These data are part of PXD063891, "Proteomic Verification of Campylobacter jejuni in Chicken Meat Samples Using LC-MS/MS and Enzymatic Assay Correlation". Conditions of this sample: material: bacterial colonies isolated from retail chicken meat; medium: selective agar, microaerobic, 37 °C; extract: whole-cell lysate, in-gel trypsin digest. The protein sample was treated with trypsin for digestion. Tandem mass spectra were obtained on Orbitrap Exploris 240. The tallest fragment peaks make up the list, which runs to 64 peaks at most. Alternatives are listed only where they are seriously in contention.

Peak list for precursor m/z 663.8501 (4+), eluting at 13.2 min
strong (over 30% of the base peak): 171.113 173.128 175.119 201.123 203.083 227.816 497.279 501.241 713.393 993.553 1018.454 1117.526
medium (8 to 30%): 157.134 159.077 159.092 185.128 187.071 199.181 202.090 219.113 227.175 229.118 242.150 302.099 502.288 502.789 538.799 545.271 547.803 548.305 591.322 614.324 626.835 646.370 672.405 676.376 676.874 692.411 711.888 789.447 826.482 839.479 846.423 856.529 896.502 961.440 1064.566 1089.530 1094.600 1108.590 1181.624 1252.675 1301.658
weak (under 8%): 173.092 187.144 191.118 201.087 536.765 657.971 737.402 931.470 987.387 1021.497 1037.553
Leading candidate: GEDAGRLFDGVLAVASTPGFFELKR
Certainty: 0.99
Could also be: nothing close
Modified residues: none
Elemental formula: C120H186N32O36
Calculated monoisotopic mass: 2651.3708 Da
Precursor mass error: +0.2 ppm
Explained intensity: 54%
Bond coverage: 16 of 24
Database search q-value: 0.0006
Neutral mass: 2651.371 Da
Interpreted peaks: 157.134 [LA-CO internal], 159.077 [a_2], 171.113 [AV internal], 175.119 [y_1], 185.128 [LA internal], 187.071 [b_2], 242.150 [AVA internal], 302.099 [b_3], 497.279 [y_8++], 538.799 [y_9-H2O++], 547.803 [y_9++], 548.305 [y_9++ M+1], 591.322 [y_10++], 626.835 [y_11++], 676.376 [y_12++], 676.874 [y_12++ M+1], 692.411 [y_5], 711.888 [y_13++], 839.479 [y_6], 846.423 [b_8], 896.502 [y_7], 961.440 [b_9], 993.553 [y_8], 1018.454 [b_10], 1089.530 [a_11], 1094.600 [y_9], 1117.526 [b_11], 1181.624 [y_10], 1252.675 [y_11], 1301.658 [b_13]